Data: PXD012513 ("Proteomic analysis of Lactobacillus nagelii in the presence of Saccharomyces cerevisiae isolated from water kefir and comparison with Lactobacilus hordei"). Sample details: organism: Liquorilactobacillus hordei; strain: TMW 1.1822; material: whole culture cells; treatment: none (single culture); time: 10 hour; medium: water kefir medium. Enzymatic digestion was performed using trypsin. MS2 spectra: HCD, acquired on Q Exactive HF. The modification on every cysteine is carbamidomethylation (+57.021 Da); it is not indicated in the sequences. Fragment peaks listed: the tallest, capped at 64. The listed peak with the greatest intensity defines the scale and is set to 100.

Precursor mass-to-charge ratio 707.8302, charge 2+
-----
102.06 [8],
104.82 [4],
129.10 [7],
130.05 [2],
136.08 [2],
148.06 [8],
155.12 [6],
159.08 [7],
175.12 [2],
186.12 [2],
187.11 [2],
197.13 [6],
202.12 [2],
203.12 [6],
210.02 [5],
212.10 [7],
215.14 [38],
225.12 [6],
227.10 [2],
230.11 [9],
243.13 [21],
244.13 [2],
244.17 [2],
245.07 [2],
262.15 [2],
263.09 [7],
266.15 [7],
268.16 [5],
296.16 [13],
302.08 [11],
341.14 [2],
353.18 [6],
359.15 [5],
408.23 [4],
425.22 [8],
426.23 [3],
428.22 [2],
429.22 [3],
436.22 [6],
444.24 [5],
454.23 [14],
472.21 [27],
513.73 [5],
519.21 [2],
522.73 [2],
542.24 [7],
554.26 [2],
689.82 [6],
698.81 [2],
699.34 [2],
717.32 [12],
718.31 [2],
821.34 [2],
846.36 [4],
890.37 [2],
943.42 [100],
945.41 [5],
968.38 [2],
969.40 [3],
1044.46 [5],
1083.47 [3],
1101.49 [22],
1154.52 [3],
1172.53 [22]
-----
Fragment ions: a1+ = 102.06; immonium Y = 136.08; internal GT = 159.08; y1+ = 175.12; internal AGT-H2O = 212.10; a2+ = 215.14; b2-H2O+ = 225.12; internal PE = 227.10; internal AGT = 230.11; b2+ = 243.13; y2+ = 262.15; b3-H2O+ = 296.16; b4-H2O+ = 353.18; y3+ = 425.22; b5-H2O+ = 454.23; y7++ = 472.21; y8-H2O++ = 513.73; internal PEYE = 519.21; y8++ = 522.73; y9-H2O++ = 542.24; y4+ = 554.26; prec-H2O++ = 698.81; y5+ = 717.32; y6+ = 846.36; y7+ = 943.42; y8+ = 1044.46; y9-H2O+ = 1083.47; y9+ = 1101.49; y10-H2O+ = 1154.52; y10+ = 1172.53
Putative peptide: ELAGTPEYEYSR - 99%
PTMs: none; Monoisotopic mass: 1413.6412 Da; Matched intensity: 72%; Bond coverage: 10 of 11; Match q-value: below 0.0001; Measured neutral mass: 1413.646 Da